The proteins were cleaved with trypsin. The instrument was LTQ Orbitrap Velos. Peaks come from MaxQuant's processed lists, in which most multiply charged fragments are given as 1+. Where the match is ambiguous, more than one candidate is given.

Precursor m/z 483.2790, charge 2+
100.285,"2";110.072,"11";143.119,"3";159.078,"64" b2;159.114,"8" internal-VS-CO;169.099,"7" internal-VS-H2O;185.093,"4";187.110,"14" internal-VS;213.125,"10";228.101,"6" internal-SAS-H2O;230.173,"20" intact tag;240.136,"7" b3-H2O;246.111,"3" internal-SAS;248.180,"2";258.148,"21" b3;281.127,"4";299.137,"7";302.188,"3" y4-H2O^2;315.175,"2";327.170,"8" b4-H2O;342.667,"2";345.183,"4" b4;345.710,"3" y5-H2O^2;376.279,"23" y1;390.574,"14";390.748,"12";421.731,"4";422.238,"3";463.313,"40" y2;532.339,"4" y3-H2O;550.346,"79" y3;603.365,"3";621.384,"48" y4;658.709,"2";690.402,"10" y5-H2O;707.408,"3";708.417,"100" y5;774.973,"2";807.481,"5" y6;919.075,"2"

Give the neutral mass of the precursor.
964.543 Da [(m/z − 1.00728) × 2].

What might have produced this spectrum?
SAVSASSK(tmt)
Assignment confidence: confident

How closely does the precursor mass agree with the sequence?
theoretical_mz=483.2769; error=+4.4 ppm.

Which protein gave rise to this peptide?
Cytochrome b-c1 complex subunit 7 (Uqcrb, Q9D855), residues 5 to 12.